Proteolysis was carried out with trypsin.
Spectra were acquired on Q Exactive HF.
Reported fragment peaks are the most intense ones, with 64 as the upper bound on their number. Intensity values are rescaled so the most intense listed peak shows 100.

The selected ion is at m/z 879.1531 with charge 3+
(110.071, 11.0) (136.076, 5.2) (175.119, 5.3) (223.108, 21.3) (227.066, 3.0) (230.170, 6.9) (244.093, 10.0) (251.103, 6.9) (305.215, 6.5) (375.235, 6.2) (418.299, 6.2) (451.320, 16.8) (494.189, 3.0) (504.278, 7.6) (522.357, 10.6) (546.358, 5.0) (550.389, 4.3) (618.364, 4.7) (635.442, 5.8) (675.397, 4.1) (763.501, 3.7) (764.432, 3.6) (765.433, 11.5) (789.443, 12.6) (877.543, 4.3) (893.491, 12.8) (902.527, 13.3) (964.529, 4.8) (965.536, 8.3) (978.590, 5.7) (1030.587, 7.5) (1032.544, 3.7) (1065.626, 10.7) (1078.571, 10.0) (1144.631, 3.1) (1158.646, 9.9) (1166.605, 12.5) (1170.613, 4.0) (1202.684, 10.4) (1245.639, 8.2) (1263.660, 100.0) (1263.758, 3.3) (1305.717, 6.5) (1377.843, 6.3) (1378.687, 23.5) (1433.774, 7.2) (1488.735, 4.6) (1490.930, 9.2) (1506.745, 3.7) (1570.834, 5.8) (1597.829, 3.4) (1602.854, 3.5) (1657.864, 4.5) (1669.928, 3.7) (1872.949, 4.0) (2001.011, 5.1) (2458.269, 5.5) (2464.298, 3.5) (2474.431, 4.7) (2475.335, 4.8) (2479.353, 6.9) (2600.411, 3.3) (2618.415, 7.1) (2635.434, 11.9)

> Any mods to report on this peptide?
Yes, it is modified: a TMTpro tag on the N-terminus and a TMTpro tag on K17.

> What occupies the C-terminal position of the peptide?
K, that is, lysine.

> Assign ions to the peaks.
451.320 y1, 522.357 y2, 635.442 y3, 763.501 y4, 877.543 y5, 978.590 y6, 1065.626 y7, 1202.684 y8, 418.299 b1, 546.358 b2, 675.397 b3, 789.443 b4, 902.527 b5, 1030.587 b6, 1158.646 b7, 1305.717 b8, 1433.774 b9, 1570.834 b10, 1657.864 b11, 1872.949 b13, 2001.011 b14, 2635.434 precursor, 110.071 Imm-H, 305.215 cleaved tag

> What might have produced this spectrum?
[TMTpro]-LQENLQQFQHSTNQLAK[TMTpro] 0.99

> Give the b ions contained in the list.
b1, b2, b3, b4, b5, b6, b7, b8, b9, b10, b11, b13 and b14.

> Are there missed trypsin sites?
The peptide contains none.

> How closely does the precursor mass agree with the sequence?
Since the calculated m/z is 879.1531, the error works out to 0.0 ppm.

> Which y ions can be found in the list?
y1, y2, y3, y4, y5, y6, y7 and y8.